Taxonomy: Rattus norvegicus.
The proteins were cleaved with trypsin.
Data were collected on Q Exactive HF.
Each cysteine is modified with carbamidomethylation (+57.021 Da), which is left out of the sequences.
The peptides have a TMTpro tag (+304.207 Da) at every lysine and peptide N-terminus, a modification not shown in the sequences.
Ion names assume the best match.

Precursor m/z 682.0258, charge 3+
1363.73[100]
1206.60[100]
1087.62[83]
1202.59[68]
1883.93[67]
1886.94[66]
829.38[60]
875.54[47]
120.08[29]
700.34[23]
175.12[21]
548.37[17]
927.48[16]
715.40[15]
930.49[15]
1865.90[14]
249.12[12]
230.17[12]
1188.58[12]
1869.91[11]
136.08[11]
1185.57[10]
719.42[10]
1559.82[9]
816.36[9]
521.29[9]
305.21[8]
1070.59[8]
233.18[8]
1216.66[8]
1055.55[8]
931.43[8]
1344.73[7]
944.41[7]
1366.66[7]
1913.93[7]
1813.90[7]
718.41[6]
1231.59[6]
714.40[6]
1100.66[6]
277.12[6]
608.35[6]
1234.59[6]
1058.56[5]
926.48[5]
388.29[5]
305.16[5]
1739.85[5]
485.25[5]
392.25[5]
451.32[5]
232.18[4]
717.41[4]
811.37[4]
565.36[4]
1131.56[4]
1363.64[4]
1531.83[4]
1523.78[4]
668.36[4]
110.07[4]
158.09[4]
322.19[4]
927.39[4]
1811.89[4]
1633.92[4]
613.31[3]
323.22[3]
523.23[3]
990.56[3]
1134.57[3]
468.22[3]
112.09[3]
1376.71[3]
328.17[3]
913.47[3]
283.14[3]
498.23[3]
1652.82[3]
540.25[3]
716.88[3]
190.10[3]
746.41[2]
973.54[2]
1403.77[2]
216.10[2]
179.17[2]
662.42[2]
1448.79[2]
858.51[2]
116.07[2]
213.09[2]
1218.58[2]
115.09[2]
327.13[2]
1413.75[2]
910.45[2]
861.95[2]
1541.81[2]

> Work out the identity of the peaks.
175.12 [y1 +R] | 322.19 [y2 +F] | 485.25 [y3 +Y] | 613.31 [y4 +Q] | 700.34 [y5 +S] | 829.38 [y6 +E] | 944.41 [y7 +D] | 1376.71 [y8 +K] | 1523.78 [y9 +F] | 1652.82 [y10 +E] | 392.25 [b1 +S] | 521.29 [b2 +E] | 668.36 [b3 +F] | 1100.66 [b4 +K] | 608.35 [b5^2 +D] | 1344.73 [b6 +E] | 1559.82 [b8 +SQ] | 861.95 [b9^2 +Y] | 158.09 [y1-NH3] | 305.16 [y2-NH3] | 468.22 [y3-NH3] | 811.37 [y6-H2O] | 927.39 [y7-NH3] | 1413.75 [b7-H2O] | 1541.81 [b8-H2O] | 926.48 [b10-H2O^2] | 1531.83 [a8] | 112.09 [immonium R-NH3] | 120.08 [immonium F] | 136.08 [immonium Y] | 305.21 [tag ion]

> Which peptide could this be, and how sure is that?
SEFKDESQYFR (very high)

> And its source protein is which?
Phosphatidylinositol 3,4,5-trisphosphate-dependent Rac exchanger 1 protein (Prex1, A0A8I6GLR6), residues 579 to 589; number of other genes with the same peptide: 1.